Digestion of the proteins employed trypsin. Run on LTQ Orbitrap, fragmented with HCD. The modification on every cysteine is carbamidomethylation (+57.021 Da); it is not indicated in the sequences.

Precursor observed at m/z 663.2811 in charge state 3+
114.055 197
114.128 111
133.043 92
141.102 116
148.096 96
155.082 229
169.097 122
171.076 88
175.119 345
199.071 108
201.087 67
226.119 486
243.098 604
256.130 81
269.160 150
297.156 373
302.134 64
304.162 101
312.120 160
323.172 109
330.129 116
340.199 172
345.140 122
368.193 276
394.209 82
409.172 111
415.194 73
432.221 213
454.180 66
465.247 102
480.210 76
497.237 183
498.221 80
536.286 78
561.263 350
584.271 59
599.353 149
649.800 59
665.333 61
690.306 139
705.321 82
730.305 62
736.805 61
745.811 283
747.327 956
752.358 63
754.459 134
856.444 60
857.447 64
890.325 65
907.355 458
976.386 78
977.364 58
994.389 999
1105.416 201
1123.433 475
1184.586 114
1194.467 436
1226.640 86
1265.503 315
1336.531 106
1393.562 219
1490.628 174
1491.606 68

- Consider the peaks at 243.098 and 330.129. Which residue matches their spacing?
  The gap equals 87.031 and corresponds to serine (S), which has a residue mass of 87.032.

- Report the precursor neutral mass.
  1986.821 Da, from (m/z − 1.00728) × 3.

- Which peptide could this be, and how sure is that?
  [+42.0106]-AESPAPGAAAESCGEEQER (prob. 99%)

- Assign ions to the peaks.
  114.055 b1; 133.043 imm. C(cam); 141.102 int. PA-CO; 155.082 int. PG; 169.097 int. PA; 175.119 y1; 201.087 int. AE; 226.119 int. APG; 243.098 b2; 256.130 int. SPA; 297.156 int. APGA; 302.134 a3; 304.162 y2; 312.120 b3-H2O; 323.172 int. PAPG; 330.129 b3; 368.193 int. PGAAA; 394.209 int. PAPGA; 409.172 b4-H2O; 415.194 y3-NH3; 432.221 y3; 454.180 y7^2; 465.247 int. PAPGAA; 480.210 b5-H2O; 497.237 int. PGAAAE; 498.221 b5; 561.263 y4; 690.306 y5; 705.321 b8-H2O; 730.305 y6-NH3; 736.805 y14-H2O^2; 745.811 y14^2; 747.327 y6; 890.325 y7-NH3; 907.355 y7; 976.386 y8-H2O; 977.364 y8-NH3; 994.389 y8; 1105.416 y9-H2O; 1123.433 y9; 1194.467 y10; 1265.503 y11; 1393.562 y13; 1490.628 y14

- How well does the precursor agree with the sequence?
  The calculated value is m/z 663.2814, and the resulting error is -0.5 ppm.

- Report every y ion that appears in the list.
  y1, y2, y3, y4, y5, y6, y7, y8, y9, y10, y11, y13 and y14.

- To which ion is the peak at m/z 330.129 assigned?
  Peak at m/z 330.129, assigned b3: the first 3 residues (AES), charge 1+.

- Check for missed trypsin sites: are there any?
  No, none.